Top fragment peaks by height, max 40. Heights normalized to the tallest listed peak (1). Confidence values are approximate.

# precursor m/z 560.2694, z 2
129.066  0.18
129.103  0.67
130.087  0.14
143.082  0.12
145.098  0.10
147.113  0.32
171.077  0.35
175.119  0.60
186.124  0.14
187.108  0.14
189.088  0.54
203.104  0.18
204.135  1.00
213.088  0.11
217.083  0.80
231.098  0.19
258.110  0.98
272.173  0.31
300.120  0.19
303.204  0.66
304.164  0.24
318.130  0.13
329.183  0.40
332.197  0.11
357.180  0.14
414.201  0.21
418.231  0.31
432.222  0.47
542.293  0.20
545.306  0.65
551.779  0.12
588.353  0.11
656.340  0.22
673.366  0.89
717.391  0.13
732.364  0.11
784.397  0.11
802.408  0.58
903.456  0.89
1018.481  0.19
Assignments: y1 = 175.119 | y2 = 304.164 | y3 = 432.222 | y4 = 545.306 | y5 = 673.366 | y6 = 802.408 | y7 = 903.456 | y8 = 1018.481 | b2 = 217.083 | b3 = 318.130 | y5-NH3 = 656.340 | y6-H2O = 784.397 | b3-H2O = 300.120 | a2 = 189.088 | int. TE-CO = 203.104 | int. TE-H2O = 213.088 | int. TE = 231.098 | int. EQ = 258.110
What it could be:
- TDTEQLQER	99%
Modified residues: none; Formula: C44H74N14O20; Calculated monoisotopic mass: 1118.5204 Da; Cleavages seen: 8 of 8

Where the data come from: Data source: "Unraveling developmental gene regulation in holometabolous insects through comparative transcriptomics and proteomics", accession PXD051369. Biological source: Bombyx mori. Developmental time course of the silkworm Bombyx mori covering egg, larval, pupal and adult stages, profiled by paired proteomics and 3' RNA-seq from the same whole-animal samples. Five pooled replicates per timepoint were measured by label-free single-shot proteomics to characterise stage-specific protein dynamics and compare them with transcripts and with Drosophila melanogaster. Conditions of this sample: material: whole animal; time: pupa, day 3 post-pupation; stage: pupa. Cleavage enzyme: trypsin. For these measurements the instrument was Orbitrap Exploris 480 and fragmentation was done by HCD.